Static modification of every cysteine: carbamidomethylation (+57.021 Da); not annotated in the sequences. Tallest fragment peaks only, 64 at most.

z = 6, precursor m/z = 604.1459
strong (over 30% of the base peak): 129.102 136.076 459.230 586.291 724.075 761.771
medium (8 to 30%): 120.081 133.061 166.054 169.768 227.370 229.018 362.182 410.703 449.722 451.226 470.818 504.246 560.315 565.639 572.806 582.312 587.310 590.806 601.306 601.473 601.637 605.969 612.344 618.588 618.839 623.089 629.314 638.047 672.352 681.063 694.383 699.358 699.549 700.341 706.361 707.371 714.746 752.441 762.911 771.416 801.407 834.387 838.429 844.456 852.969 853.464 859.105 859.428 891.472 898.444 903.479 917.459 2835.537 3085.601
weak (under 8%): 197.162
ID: KGADRSTSQRIEVLYTPTAM[Oxidation]IRPDPPHPREGQ (fairly high)
Modifications: oxidation on M20
Chemical formula: C154H251N49O50S
Theoretical neutral mass: 3618.8325 Da
Bonds covered: 8 of 31
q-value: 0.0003
From protein: Cell adhesion molecule 3 (CADM3, Q8N126)
Observed mass: 3618.832 Da
Order not fixed by the main ion series: K1-L14, T18-D24, P28-Q32
Fragment assignments: 120.08 = b3-H2O++, 136.08 = Y immonium, 362.18 = y6++, 410.70 = y7++, 459.23 = y8++, 586.29 = y5, 601.31 = prec-NH3^6, 601.47 = prec-NH3^6 isotope, 601.64 = prec-NH3^6 2nd isotope, 706.36 = b13-NH3++, 762.91 = b14-NH3++, 771.42 = b14++, 844.46 = b15-NH3++, 852.97 = b15++, 853.46 = b15++ isotope, 859.43 = y15++, 903.48 = b16++, 917.46 = y8

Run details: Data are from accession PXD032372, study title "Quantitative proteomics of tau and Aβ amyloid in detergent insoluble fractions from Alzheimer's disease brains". Taxon: Homo sapiens. Sample details: material: frontal cortex; clinical group: Alzheimer's disease. The peptides result from digestion with Lys-N. Fragmentation: HCD; instrument: Orbitrap Eclipse.